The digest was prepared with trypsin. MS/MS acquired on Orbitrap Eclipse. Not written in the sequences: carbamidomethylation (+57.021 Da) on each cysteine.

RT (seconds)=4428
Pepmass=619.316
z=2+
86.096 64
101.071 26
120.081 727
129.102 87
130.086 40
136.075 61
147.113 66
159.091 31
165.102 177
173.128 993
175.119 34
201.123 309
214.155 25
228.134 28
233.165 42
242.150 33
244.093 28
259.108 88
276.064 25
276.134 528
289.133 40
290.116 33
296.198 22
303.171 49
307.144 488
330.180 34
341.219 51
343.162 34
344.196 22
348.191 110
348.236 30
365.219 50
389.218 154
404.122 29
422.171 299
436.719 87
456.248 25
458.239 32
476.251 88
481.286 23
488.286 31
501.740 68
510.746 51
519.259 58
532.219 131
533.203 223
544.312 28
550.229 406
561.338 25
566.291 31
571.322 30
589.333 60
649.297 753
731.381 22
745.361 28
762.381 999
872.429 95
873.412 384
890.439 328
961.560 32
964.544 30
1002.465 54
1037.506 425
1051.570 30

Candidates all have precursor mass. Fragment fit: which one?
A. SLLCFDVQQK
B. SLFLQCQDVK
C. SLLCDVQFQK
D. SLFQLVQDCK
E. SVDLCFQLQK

SLFQLVQDCK, choice D. The number of matched b and y ions is 4 for A, 8 for B, 4 for C, 13 for D and 1 for E.

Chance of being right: 0.99
Ions assigned:
86.10,imm(L/I)
101.07,imm(Q)
120.08,imm(F)
129.10,y1-H2O+
130.09,y1-NH3+
147.11,y1+
173.13,a2+
201.12,b2+
214.16,int(QL-CO)
228.13,int(VQ)
242.15,int(QL)
244.09,int(QD)
276.06,int(DC)
276.13,int(FQ)
289.13,y2-H2O+
290.12,y2-NH3+
307.14,y2+
330.18,b3-H2O+
341.22,int(QLV)
343.16,int(VQD)
348.19,b3+
389.22,int(LFQ)
404.12,int(QDC)
422.17,y3+
436.72,y7-H2O++
456.25,int(LVQD)
458.24,b4-H2O+
476.25,b4+
488.29,int(FQLV)
510.75,y8-NH3++
519.26,y8++
532.22,y4-H2O+
533.20,y4-NH3+
550.23,y4+
561.34,a5+
571.32,b5-H2O+
589.33,b5+
649.30,y5+
745.36,y6-NH3+
762.38,y6+
872.43,y7-H2O+
873.41,y7-NH3+
890.44,y7+
1037.51,y8+